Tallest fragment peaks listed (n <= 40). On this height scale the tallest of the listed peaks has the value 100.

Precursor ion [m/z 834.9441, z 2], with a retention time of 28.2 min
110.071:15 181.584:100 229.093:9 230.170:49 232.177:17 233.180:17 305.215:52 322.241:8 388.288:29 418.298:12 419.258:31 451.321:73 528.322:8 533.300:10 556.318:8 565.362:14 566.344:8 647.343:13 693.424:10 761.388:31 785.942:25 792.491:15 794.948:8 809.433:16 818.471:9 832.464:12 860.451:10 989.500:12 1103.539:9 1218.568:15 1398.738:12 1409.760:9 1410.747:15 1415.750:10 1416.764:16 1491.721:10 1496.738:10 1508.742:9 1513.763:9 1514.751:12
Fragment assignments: y1 (451.321) | y2 (566.344) | y4 (809.433) | b1 (419.258) | b2 (533.300) | b3 (647.343) | b4 (761.388) | b5 (860.451) | b6 (989.500) | b7 (1103.539) | b8 (1218.568) | a5 (832.464) | cleaved tag (305.215)
Best match: [+304.2071]-NNNNVENDK[+304.2071], 99%
Mods: a TMTpro tag on the N-terminus and a TMTpro tag on K9
Bond coverage: 8 of 8
Protein match: Vacuolar protein sorting-associated protein 9, putative (PF3D7_0815800, Q8IAZ5)
Position in protein: 1039-1047
Taxon: Plasmodium falciparum
Precursor neutral mass: 1667.874 Da
Residues whose order the peaks leave open: none

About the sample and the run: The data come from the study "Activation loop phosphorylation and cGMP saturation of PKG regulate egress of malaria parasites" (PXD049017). The sample under study is from Plasmodium falciparum 3D7. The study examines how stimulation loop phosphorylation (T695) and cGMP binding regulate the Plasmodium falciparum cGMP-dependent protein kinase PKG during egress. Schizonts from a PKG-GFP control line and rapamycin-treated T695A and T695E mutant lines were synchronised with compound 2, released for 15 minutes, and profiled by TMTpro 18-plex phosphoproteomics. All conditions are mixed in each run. Sample details: strain: 3D7; material: schizonts; treatment: compound 2 for 2 h then washout for 15 min; extract: phosphopeptides (SMOAC TiO2 and Fe-NTA), high pH reversed-phase fraction; tmt mix: PKG-GFP control, pkg T695A and pkg T695E lines (rapamycin treated), 3 biological x 2 technical replicates; fraction: 4. Digestion enzyme: trypsin. MS/MS on Orbitrap Eclipse, fragmentation by HCD.